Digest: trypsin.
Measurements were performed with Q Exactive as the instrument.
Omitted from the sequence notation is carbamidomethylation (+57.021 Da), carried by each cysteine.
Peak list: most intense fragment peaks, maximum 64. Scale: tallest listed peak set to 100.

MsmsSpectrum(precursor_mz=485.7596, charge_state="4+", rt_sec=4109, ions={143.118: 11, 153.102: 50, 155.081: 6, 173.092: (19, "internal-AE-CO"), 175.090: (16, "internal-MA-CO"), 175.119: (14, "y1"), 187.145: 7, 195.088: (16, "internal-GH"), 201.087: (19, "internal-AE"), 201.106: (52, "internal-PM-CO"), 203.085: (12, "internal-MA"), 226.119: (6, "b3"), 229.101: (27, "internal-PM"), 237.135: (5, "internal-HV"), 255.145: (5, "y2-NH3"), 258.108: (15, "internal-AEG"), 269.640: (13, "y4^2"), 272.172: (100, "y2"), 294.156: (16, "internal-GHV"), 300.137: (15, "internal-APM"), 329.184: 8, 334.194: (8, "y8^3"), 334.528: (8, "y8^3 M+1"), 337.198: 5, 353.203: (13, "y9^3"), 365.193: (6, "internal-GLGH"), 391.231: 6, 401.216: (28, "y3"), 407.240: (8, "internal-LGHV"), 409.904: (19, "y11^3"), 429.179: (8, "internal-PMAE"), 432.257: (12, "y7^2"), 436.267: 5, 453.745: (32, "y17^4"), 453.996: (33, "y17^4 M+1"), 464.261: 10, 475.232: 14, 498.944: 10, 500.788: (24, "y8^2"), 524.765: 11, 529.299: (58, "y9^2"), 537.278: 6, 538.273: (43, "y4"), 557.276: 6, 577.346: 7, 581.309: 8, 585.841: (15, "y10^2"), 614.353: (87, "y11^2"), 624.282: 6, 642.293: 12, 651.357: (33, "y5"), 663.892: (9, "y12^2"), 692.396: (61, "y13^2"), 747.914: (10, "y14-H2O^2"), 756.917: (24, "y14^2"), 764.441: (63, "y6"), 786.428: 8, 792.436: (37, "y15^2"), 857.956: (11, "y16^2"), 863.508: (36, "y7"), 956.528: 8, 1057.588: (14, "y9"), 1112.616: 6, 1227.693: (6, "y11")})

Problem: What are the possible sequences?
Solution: GAPMAEGVGLGHVLLHEPR
ID confidence: 99%
Runners-up: -